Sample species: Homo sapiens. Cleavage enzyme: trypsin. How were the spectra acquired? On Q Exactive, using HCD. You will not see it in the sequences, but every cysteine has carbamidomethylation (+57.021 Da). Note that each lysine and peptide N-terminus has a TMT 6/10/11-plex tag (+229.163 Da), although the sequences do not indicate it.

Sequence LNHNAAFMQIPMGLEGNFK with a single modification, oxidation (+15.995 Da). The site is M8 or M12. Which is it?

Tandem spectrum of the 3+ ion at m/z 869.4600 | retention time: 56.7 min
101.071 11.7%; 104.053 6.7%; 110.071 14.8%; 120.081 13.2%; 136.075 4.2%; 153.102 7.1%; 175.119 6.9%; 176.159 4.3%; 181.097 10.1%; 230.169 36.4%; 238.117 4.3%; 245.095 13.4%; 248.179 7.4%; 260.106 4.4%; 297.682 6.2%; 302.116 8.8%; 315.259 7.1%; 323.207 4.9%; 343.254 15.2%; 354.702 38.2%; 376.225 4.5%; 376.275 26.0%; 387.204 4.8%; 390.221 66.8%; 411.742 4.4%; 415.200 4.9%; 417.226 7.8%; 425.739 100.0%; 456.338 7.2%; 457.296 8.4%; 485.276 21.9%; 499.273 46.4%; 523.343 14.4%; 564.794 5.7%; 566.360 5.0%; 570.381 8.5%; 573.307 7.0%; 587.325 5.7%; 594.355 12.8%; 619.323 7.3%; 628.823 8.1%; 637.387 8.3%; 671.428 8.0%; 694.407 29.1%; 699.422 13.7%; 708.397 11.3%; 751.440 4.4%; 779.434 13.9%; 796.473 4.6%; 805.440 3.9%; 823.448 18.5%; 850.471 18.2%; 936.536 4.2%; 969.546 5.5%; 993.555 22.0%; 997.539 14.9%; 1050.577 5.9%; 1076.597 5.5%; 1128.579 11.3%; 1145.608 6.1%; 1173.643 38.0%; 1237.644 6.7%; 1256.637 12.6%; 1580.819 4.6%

The modification lies on M12, hence LNHNAAFMQIPM[Oxidation]GLEGNFK. Localization to M12 is in line with b_9++ at 628.823, b_8 at 1128.579 and b_9 at 1256.637; localization to M8 is not.

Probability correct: 99%
Fragment annotation: immonium Q (101.071); immonium M (104.053); immonium H (110.071); immonium F (120.081); whole tag (230.169); internal PM[Oxidation] (245.095); internal MQ (260.106); b_3++ (297.682); internal PM[Oxidation]G (302.116); a_1 (315.259); b_1 (343.254); b_4++ (354.702); y_1 (376.275); b_5++ (390.221); internal IPM[Oxidation]G (415.200); b_6-NH3++ (417.226); b_6++ (425.739); b_2 (457.296); b_7++ (499.273); y_2 (523.343); b_8++ (564.794); a_3 (566.360); y_9-CH4SO++ (587.325); b_3 (594.355); y_9++ (619.323); b_9++ (628.823); y_3 (637.387); y_4 (694.407); b_4 (708.397); a_5 (751.440); b_5 (779.434); y_5-H2O (805.440); y_5 (823.448); b_6 (850.471); y_6 (936.536); a_7 (969.546); y_7 (993.555); b_7 (997.539); y_8-CH4SO (1076.597); b_8 (1128.579); y_9-CH4SO (1173.643); y_9 (1237.644); b_9 (1256.637)